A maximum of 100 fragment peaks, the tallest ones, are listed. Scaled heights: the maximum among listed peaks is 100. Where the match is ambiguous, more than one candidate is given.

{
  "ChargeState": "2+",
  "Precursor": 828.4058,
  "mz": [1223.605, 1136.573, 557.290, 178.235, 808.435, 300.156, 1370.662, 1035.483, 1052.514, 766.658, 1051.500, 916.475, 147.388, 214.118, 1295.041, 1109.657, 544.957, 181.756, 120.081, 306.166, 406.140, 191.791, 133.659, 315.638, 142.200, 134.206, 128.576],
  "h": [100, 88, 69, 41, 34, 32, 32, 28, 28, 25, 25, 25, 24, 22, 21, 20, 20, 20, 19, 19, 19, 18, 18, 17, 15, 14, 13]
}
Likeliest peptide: SPTFSNDVQFSGITR
How sure: high, 90%
Other candidates: -
Calculated monoisotopic mass: 1654.7951 Da; Precursor mass error: +1.2 ppm; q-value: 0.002; Observed mass: 1654.797 Da; Order taken from the database: S1-T3, N6-V8, Q9-R15
Peak identities: 808.435 is y7 | 1136.573 is y10 | 1223.605 is y11 | 1370.662 is y12 | 120.081 is immonium F

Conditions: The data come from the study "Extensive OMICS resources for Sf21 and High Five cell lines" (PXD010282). Species listed for the study: Spodoptera frugiperda and Trichoplusia ni. Conditions of this sample: strain: High Five; material: cells; extract: tryptic peptides, high pH reversed-phase prefractionated; method: MaxQuant Andromeda peak list, HCD FTMS. Cleaved with trypsin. Peaks come from MaxQuant's processed lists, in which most multiply charged fragments are given as 1+.